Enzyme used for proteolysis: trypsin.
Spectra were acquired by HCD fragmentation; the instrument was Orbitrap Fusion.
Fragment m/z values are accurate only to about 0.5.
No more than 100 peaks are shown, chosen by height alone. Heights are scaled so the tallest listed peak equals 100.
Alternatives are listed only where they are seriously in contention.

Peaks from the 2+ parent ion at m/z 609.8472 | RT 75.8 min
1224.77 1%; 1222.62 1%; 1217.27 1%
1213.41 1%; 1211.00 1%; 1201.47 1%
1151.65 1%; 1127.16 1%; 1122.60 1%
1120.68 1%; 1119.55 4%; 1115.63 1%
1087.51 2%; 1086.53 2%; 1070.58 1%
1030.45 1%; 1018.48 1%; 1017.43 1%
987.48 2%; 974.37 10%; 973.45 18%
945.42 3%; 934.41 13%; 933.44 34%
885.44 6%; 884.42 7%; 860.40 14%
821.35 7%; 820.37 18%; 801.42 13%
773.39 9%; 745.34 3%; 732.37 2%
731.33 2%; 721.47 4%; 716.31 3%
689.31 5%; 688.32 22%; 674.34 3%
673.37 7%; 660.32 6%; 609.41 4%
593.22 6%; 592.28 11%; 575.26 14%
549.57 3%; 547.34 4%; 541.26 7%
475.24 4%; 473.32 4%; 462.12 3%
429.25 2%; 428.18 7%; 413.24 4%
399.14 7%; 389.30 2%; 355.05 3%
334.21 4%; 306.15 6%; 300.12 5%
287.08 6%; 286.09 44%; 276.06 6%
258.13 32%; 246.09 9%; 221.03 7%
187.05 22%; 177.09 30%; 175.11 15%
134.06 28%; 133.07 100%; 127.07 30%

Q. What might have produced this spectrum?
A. VWIFKGEILGG
Chance of being right: 0.99

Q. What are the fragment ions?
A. 133.07 is y2; 286.09 is b2; 933.44 is y9; 258.13 is a2; 973.45 is b8; 820.37 is y8; 860.40 is b7; 934.41 is y9 isotope; 974.37 is b8 isotope; 246.09 is y3; 821.35 is y8 isotope; 399.14 is b3; 673.37 is y7; 1119.55 is y10; 674.34 is b5; 1086.53 is b9; 731.33 is b6; 1120.68 is y10 isotope

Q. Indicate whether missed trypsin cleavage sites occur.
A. Missed sites: 1, after K5.